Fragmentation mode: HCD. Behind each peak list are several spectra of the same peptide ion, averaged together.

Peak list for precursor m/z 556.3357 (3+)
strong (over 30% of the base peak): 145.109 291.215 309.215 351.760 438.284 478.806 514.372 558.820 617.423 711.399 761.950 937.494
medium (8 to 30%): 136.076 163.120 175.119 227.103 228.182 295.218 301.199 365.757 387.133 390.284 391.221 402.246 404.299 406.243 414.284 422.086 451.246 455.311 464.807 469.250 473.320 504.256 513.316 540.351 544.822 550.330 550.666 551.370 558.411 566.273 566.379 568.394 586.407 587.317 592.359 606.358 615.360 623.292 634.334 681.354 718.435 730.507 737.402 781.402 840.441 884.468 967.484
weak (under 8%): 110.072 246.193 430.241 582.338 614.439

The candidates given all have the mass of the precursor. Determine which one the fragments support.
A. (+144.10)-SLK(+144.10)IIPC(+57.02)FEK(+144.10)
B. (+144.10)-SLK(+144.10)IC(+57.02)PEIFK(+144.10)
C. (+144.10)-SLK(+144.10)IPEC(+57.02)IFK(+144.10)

Which one? C, (+144.10)-SLK(+144.10)IPEC(+57.02)IFK(+144.10).

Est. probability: 99%
What each peak is:
145.109  intact tag
227.103  PE internal
291.215  y1
309.215  b3 2+
365.757  b4 2+
387.133  PEC(+57.02) internal
414.284  b5 2+
438.284  y2
469.250  y6 2+
478.806  b6 2+
550.330  precursor-H2O 3+
550.666  precursor-NH3 3+
551.370  y3
558.820  b7 2+
606.358  b8-H2O 2+
615.360  b8 2+
617.423  b3
711.399  y4
718.435  y9 2+
730.507  b4
840.441  y5
937.494  y6